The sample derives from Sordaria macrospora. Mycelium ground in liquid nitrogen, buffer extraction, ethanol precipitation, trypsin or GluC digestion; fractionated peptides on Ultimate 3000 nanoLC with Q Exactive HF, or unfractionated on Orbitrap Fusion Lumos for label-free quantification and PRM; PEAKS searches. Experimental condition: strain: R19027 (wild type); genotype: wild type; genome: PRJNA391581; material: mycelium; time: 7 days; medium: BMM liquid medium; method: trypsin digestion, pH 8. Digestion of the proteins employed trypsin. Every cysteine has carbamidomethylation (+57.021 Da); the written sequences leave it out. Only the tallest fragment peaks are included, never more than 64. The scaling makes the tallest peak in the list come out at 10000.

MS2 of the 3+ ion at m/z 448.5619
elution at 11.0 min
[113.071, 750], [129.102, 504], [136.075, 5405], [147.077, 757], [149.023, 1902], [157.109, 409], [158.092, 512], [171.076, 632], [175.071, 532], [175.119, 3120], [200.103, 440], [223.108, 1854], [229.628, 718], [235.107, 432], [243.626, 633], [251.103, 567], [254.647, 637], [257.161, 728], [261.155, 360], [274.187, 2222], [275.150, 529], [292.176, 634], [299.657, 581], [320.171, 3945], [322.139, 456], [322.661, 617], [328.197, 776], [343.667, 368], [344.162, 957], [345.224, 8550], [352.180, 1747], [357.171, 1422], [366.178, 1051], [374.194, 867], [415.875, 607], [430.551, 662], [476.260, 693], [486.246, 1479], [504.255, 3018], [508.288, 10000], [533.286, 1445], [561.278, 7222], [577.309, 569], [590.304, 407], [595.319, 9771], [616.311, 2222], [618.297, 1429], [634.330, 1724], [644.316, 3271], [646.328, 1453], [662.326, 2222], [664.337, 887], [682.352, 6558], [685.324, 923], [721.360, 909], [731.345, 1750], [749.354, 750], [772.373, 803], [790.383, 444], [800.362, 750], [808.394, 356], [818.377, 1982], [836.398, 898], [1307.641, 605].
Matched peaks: 136.08 (Imm-Y); 147.08 (internal SS-CO); 157.11 (y1-H2O); 158.09 (y1-NH3); 175.07 (internal SS); 175.12 (y1); 223.11 (internal SY-CO); 235.11 (internal YA); 243.63 (b4-H2O^2+); 251.10 (internal SY); 254.65 (y4^2+); 257.16 (y2-NH3); 274.19 (y2); 292.18 (a2); 320.17 (b2); 322.14 (internal SYA); 322.66 (b6-H2O^2+); 328.20 (y3-NH3); 345.22 (y3); 366.18 (b7-H2O^2+); 476.26 (a4); 486.25 (b4-H2O); 504.26 (b4); 508.29 (y4); 533.29 (a5); 561.28 (b5); 577.31 (y5-H2O); 595.32 (y5); 634.33 (a6); 644.32 (b6-H2O); 662.33 (b6); 664.34 (y6-H2O); 682.35 (y6); 721.36 (a7); 731.35 (b7-H2O); 749.35 (b7); 808.39 (a8); 818.38 (b8-H2O); 836.40 (b8)
Suggested sequence: RYPSGTSSYAVR
Chance of being right: 0.99
Mods: none | Molecular formula: C58H90N18O19 | Calculated monoisotopic mass: 1342.6630 Da | Precursor mass error: +0.7 ppm | Matched intensity: 80% | Source protein: Rap-GAP domain-containing protein (SMACR_04481, A0A8S8ZYB2) | Species: Sordaria macrospora